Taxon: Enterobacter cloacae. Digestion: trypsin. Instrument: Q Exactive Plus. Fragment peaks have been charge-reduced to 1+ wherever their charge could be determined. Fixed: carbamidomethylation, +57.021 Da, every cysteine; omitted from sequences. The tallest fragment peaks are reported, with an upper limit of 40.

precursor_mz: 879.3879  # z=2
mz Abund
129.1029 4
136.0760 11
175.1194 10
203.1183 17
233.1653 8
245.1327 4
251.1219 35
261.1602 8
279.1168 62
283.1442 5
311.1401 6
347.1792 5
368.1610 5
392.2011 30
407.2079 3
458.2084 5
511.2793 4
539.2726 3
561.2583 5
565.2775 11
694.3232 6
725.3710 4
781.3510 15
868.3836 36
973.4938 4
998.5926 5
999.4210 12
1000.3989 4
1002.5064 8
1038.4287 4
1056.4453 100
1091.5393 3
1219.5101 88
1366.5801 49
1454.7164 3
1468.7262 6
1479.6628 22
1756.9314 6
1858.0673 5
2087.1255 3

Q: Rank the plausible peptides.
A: FMLFYGMSSESAMTR
Estimated confidence: 99%

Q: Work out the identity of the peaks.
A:
y1	175.1194
y3	407.2079
y5	565.2775
y6	694.3232
y7	781.3510
y8	868.3836
y9	999.4210
y10	1056.4453
y11	1219.5101
y12	1366.5801
y13	1479.6628
b2	279.1168
b3	392.2011
b4	539.2726
y10-H2O	1038.4287
a2	251.1219
a4	511.2793
internal-LF-CO	233.1653
internal-ML	245.1327
internal-LF	261.1602
internal-FY-CO	283.1442
internal-FY	311.1401
internal-FYG	368.1610
imm(Y)	136.0760

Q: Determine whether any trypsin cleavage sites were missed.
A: No missed cleavages.